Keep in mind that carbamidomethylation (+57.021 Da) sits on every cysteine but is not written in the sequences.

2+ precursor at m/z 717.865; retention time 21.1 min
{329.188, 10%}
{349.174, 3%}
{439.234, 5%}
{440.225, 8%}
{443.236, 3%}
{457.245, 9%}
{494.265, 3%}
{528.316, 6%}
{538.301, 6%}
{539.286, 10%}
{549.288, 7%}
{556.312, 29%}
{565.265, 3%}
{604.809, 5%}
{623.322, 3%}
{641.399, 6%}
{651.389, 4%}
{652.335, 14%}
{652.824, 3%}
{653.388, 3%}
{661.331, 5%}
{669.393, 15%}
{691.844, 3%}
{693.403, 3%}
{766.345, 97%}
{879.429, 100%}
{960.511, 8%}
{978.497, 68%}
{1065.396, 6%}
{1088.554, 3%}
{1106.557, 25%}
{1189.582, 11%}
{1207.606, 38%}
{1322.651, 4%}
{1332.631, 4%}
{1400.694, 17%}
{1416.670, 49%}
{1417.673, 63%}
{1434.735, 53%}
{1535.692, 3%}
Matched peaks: [(349.17, "y3 +DSK"), (549.29, "y5 +SI"), (766.35, "y7 +GC"), (879.43, "y8 +I"), (978.50, "y9 +V"), (1106.56, "y10 +Q"), (1207.61, "y11 +T"), (661.33, "y12²⁺ +N"), (329.19, "b3 +LNT"), (457.25, "b4 +Q"), (556.31, "b5 +V"), (669.39, "b6 +I"), (1088.55, "y10-H2O"), (439.23, "b4-H2O"), (538.30, "b5-H2O"), (539.29, "b5-NH3"), (651.39, "b6-H2O"), (528.32, "a5"), (641.40, "a6"), (1434.74, "p")]
Best hit: LNTQVIGCSIDSK
Confidence: 0.99
Competing matches: nothing close
Elemental formula: C59H103N17O22S
Monoisotopic mass: 1433.7184 Da
Intensity explained: 70%
Residues the ladder does not order: G7-C8, S9-I10, D11-K13

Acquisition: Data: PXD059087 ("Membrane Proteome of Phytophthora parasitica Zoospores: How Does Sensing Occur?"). Biological source: Phytophthora nicotianae. Experimental condition: material: zoospore flagella membrane fraction; time: zoospore stage; medium: V8 liquid medium, then 2% water agar for 7 days, zoospores released in water; extract: membrane-enriched (Mem-PER), SDS-PAGE gel band in-gel tryptic digest. Proteins were proteolysed with trypsin. Acquired on timsTOF Pro.